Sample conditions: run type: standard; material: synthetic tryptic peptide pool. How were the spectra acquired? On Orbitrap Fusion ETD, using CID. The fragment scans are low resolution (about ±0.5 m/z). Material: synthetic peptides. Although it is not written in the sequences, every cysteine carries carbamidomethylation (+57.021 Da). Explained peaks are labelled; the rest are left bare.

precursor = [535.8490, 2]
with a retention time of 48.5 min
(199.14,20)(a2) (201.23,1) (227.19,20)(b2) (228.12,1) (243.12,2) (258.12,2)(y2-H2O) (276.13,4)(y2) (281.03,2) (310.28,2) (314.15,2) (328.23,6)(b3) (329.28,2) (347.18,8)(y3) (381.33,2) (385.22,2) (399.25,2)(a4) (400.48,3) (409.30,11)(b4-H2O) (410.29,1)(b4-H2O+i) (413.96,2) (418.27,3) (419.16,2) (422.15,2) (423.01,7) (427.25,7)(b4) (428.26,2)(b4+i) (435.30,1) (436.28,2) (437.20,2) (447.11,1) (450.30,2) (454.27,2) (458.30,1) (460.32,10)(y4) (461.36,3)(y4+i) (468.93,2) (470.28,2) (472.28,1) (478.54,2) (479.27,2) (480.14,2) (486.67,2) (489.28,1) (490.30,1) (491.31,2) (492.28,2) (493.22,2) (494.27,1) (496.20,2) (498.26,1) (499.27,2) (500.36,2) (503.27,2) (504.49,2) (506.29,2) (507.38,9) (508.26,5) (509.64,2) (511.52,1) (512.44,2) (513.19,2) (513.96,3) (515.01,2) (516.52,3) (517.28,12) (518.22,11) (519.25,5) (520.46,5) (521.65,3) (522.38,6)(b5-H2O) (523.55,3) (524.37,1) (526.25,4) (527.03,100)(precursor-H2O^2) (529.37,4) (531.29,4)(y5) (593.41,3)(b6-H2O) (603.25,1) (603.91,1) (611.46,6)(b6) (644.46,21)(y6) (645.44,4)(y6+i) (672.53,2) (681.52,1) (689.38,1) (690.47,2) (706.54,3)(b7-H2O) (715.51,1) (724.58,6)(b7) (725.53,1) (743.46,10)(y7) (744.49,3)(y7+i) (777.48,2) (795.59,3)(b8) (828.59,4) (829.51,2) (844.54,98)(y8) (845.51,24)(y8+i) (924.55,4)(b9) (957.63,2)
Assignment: LITVLALAEK
Conf.: near certain, 99%
Chemical formula: C50H91N11O14
Precursor mass error: +8.2 ppm
Matched intensity: 69%
Backbone bonds with an ion: 8 of 9
Observed mass: 1069.683 Da
Specificity: one end was not made by the enzyme
Order taken from the database: none